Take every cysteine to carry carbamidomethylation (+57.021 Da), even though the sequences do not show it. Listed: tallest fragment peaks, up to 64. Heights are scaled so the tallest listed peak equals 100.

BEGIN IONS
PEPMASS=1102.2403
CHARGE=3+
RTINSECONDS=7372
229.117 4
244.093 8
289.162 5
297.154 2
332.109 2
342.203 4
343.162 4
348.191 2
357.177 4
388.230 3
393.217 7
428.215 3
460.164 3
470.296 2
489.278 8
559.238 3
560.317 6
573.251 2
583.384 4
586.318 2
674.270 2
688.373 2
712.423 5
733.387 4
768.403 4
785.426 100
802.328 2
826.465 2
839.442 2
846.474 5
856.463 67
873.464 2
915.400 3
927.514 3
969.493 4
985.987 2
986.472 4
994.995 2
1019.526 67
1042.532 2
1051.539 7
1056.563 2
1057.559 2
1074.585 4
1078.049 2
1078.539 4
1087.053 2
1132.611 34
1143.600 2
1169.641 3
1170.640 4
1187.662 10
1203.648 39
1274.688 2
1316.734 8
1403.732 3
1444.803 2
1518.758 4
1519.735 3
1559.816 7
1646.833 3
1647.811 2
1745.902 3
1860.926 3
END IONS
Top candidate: DLIKIENTFLSEDQVDQLALYAPQATVNR (0.99)
Modified residues: none
Matched intensity: 93%
Cleavages seen: 26 of 28
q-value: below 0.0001
From protein: Aspartate carbamoyltransferase regulatory chain (pyrI, P0A7F5)
Peak annotations:
m/z 289.162: y2
m/z 388.230: y3
m/z 489.278: y4
m/z 560.317: y5
m/z 688.373: y6
m/z 785.426: y7
m/z 393.217: y7(2+)
m/z 856.463: y8
m/z 1019.526: y9
m/z 1132.611: y10
m/z 1203.648: y11
m/z 1316.734: y12
m/z 1444.803: y13
m/z 1559.816: y14
m/z 229.117: b2
m/z 342.203: b3
m/z 470.296: b4
m/z 583.384: b5
m/z 712.423: b6
m/z 826.465: b7
m/z 927.514: b8
m/z 1074.585: b9
m/z 1187.662: b10
m/z 1274.688: b11
m/z 1403.732: b12
m/z 1518.758: b13
m/z 1646.833: b14
m/z 1745.902: b15
m/z 1860.926: b16
m/z 994.995: b17(2+)
m/z 1051.539: b18(2+)
m/z 1087.053: b19(2+)
m/z 1143.600: b20(2+)
m/z 768.403: y7-NH3
m/z 839.442: y8-NH3
m/z 1056.563: b9-H2O
m/z 1057.559: b9-NH3
m/z 1169.641: b10-H2O
m/z 1170.640: b10-NH3
m/z 985.987: b17-H2O(2+)
m/z 986.472: b17-NH3(2+)
m/z 1042.532: b18-H2O(2+)
m/z 1078.049: b19-H2O(2+)
m/z 1078.539: b19-NH3(2+)
m/z 244.093: internal EN
m/z 297.154: internal APQ
m/z 332.109: internal SED
m/z 343.162: internal DQV
m/z 348.191: internal FLS
m/z 357.177: internal IEN
m/z 428.215: internal DQLA
m/z 460.164: internal SEDQ

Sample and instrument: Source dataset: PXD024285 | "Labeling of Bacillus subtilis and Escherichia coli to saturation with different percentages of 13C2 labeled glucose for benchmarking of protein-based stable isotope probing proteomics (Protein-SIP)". The study covers Escherichia coli and Bacillus subtilis subsp. subtilis 6051-HGW. Experimental condition: strain: K12; material: cells; medium: M9 minimal medium with glucose; treatment: glucose-2-13C labeling; dose: 0% 13C2 glucose (natural abundance). Proteolysis: trypsin. Acquisition: HCD on Q Exactive Plus.